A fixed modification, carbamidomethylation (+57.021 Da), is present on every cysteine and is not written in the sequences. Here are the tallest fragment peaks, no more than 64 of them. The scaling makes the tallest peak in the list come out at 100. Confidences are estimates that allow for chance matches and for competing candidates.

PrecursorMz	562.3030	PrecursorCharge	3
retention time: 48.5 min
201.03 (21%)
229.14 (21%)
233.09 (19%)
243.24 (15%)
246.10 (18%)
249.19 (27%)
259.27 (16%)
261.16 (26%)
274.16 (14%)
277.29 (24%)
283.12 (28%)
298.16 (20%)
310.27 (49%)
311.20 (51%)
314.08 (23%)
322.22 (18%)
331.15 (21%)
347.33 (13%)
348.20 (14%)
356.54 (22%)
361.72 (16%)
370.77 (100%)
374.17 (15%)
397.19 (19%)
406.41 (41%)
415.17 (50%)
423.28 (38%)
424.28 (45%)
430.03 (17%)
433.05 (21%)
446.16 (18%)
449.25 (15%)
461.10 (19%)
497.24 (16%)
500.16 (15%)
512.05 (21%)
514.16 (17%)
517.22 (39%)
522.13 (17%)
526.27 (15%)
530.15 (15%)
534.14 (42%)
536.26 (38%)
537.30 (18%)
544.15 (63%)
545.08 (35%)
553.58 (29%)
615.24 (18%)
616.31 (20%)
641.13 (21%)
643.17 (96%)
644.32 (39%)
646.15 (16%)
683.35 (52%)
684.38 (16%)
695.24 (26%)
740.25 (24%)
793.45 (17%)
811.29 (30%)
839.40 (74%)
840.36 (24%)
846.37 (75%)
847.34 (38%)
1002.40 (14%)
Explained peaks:
b_6++ 370.77
b_5 643.17
y_6 846.37
b_7 839.40
y_5 683.35
y_2 310.27
b_5 M+1 644.32
y_3 423.28
y_4 536.26
y_6 M+1 847.34
b_6 740.25
b_7 M+1 840.36
a_2 201.03
b_2 229.14
a_5 615.24
b_5++ 322.22
y_4 M+1 537.30
y_12++ 793.45
b_4 514.16
y_5 M+1 684.38
b_6-H2O++ 361.72
b_8 1002.40
First choice: VEREEPVYFLLYK [0.99]
Mods: none; Error: -0.0 ppm; Intensity explained: 44%; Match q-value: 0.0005; Protein match: Ribosomal large subunit pseudouridine synthase B (rluB, P35159); Position in protein: 55-67; Precursor neutral mass: 1683.887 Da

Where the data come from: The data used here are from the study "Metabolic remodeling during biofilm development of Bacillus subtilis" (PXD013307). This one is from Bacillus subtilis subsp. subtilis NCIB 3610 = ATCC 6051 = DSM 10. Proteolytic enzyme: trypsin. MS2 fragmentation method: HCD. Expect fragment mass errors of up to 0.5 m/z.